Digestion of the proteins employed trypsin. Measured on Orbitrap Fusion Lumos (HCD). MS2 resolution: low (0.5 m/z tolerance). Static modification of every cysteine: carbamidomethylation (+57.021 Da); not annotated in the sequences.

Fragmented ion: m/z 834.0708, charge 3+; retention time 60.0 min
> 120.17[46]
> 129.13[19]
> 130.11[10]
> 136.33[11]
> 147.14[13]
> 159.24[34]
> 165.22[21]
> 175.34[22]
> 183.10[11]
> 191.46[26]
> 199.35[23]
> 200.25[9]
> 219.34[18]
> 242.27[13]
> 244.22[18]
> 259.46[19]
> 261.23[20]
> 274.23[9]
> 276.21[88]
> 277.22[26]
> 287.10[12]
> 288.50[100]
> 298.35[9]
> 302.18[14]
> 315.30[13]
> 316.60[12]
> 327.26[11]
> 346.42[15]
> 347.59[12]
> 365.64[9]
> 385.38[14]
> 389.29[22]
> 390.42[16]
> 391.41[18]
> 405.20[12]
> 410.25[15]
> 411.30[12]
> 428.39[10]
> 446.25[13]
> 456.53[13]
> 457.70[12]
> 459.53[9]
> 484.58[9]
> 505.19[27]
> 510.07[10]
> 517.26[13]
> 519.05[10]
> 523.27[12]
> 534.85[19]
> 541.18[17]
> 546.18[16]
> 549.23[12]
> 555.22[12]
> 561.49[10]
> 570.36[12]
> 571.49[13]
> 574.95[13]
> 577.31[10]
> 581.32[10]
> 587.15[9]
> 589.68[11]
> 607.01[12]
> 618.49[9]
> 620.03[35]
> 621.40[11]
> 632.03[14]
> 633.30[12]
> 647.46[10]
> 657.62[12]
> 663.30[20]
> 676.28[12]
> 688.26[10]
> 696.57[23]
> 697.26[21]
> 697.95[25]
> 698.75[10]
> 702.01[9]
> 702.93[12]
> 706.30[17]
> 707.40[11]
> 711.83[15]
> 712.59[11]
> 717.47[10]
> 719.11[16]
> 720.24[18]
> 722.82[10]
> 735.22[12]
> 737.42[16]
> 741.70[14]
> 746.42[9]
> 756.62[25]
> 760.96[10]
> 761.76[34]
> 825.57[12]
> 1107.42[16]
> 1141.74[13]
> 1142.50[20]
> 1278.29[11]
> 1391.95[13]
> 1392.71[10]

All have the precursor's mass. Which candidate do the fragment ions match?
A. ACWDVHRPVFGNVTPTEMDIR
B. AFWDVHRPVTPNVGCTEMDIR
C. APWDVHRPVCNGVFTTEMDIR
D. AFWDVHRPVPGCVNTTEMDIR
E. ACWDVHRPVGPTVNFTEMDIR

Select D (AFWDVHRPVPGCVNTTEMDIR).

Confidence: 99%
What each peak is: 120.17: imm. F | 159.24: imm. W | 175.34: y1+ | 219.34: b2+ | 288.50: y2+ | 385.38: y3-H2O+ | 555.22: b9++ | 620.03: y10++ | 632.03: b11++ | 663.30: y5+ | 697.26: y12++ | 756.62: b6+ | 761.76: b13++ or y19+++ | 1107.42: b19++ | 1141.74: y19++